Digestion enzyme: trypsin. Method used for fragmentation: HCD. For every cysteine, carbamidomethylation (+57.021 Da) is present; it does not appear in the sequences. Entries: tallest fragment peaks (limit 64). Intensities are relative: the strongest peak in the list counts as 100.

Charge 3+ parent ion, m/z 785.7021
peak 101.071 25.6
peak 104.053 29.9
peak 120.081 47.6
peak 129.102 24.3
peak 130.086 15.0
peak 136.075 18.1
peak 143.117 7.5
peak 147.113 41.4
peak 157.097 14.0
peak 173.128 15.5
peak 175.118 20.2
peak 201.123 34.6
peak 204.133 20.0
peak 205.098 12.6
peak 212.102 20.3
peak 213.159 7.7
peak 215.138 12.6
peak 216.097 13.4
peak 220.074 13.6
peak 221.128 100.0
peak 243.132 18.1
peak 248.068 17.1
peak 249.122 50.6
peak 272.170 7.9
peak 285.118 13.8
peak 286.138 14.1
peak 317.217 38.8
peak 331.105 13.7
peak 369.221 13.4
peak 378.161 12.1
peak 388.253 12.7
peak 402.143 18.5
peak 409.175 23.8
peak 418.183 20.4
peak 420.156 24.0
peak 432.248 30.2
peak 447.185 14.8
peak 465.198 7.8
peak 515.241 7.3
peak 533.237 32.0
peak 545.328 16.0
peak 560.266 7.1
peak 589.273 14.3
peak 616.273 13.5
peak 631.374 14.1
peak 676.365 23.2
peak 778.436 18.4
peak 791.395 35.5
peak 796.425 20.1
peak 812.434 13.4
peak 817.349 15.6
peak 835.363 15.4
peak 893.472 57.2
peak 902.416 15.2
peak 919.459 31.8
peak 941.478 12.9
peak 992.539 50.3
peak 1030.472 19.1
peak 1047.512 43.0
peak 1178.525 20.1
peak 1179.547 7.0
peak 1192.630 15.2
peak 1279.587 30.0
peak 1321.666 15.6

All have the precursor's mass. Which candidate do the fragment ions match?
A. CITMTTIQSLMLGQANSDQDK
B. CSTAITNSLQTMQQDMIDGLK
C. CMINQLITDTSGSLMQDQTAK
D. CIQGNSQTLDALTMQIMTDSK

Best fit: B
Matched b and y fragment ions: 1 for A, 13 for B, 1 for C and 1 for D.

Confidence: 99%
Marked peaks: 101.071 is imm Q, 104.053 is imm M, 129.102 is y1-H2O, 130.086 is y1-NH3, 147.113 is y1, 220.074 is a2, 248.068 is b2, 286.138 is internal-IDG, 317.217 is y3, 331.105 is b3-H2O, 402.143 is b4-H2O, 420.156 is b4, 432.248 is y4, 533.237 is b5, 545.328 is y5, 616.273 is b6-H2O, 676.365 is y6, 791.395 is y7, 817.349 is b8-H2O, 835.363 is b8, 902.416 is y8-NH3, 919.459 is y8, 1030.472 is y9-NH3, 1047.512 is y9, 1279.587 is y11